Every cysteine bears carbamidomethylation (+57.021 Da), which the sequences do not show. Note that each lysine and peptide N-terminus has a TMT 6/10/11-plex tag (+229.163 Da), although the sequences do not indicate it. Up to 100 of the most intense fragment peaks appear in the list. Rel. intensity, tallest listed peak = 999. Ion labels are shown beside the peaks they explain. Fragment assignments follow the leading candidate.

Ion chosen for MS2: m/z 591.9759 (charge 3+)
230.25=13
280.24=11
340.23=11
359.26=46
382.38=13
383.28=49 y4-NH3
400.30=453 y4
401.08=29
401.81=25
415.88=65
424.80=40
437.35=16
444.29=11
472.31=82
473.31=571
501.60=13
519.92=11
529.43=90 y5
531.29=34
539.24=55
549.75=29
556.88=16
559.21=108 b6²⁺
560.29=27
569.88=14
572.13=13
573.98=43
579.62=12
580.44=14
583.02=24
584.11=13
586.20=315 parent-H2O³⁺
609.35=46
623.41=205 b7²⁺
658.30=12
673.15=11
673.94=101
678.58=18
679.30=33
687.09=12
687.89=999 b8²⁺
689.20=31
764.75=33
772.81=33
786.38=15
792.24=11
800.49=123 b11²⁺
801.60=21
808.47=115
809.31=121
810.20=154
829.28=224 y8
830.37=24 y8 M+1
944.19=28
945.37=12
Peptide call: KNEDGNEEPGAR
Certainty: very high
Competing matches: -
Modifications: only the fixed ones
Calculated monoisotopic mass: 1772.9059 Da
Error: -0.0 ppm
Bonds covered: 5 of 11
Residues the ladder does not order: K1-D4, G5-N6, P9-A11

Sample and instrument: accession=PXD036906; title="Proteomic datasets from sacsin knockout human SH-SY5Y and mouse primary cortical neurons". The sample is from Mus musculus. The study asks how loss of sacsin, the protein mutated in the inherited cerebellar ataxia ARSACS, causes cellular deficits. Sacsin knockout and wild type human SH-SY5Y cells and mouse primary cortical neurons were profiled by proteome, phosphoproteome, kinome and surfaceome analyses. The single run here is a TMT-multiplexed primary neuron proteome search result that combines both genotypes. Proteolysis was carried out with trypsin. Fragment ions were generated by CID. Fragment tolerance: 0.5 m/z.